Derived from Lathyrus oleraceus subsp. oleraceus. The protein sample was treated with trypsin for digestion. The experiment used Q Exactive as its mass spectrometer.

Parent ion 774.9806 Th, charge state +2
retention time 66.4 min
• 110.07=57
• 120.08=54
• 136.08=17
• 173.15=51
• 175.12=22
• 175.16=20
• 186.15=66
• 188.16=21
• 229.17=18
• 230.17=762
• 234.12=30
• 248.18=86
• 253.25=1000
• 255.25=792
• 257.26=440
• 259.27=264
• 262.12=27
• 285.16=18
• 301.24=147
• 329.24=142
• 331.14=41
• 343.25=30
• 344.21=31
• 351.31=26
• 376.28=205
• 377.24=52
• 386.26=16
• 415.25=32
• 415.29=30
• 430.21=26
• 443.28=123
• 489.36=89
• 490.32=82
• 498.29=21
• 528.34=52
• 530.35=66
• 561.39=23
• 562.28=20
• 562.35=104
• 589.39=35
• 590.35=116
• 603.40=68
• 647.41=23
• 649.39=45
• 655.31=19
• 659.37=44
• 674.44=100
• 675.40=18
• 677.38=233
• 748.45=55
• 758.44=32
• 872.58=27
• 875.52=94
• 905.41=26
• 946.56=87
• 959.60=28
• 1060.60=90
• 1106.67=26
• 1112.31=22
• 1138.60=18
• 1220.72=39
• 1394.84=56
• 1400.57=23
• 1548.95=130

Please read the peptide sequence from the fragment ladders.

Precursor record: m/z 774.9806 | charge 2+ | neutral mass 1547.947 Da.

y series, read from the C-terminus, starting from water plus a proton (19.018):
y1 376.28: +357.26 = K(+229.16)
y2 489.36: +113.08 = L/I
y3 603.40: +114.04 = N
y4 674.44: +71.04 = A
y6 872.58: +198.14 = perhaps V + V
y7 959.60: +87.02 = S
y8 1106.67: +147.07 = F
y9 1220.72: +114.05 = N
MH+ minus the last y ion: 328.23 = V with the terminal +229.16

Stepping through the b ions from the N-terminus, beginning from a proton (1.007):
b1 329.24: +328.23 = V with the terminal +229.16
b2 443.28: +114.04 = N
b3 590.35: +147.07 = F
b4 677.38: +87.03 = S
b6 875.52: +198.14 = perhaps V + V
b7 946.56: +71.04 = A
b8 1060.60: +114.04 = N
Step from the last b ion to MH+ less water: 470.34 = maybe K(+229.16) + L/I; order not shown

These steps get as far as [TMT6plex]-VNFS<gap 198.14>ANLK[TMT6plex], leaving the gaps open. I and L are not distinguished.

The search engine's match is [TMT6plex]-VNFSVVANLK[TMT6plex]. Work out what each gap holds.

VV accounts for the 198.14 gap (calc. 198.137).
Calculated mass 1547.944 Da; observed 1547.947 Da.

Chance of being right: 99%
Fragment ions:
imm F	120.08
intact tag	230.17
internal VAN	285.16
a1	301.24
b1	329.24
y1	376.28
a2	415.29
b2	443.28
y2	489.36
a3	562.35
b3	590.35
y3	603.40
a4	649.39
b4-18	659.37
y4	674.44
b4	677.38
b5-18	758.44
y6	872.58
b6	875.52
b7	946.56
y7	959.60
b8	1060.60
y8	1106.67
y9	1220.72
precursor	1548.95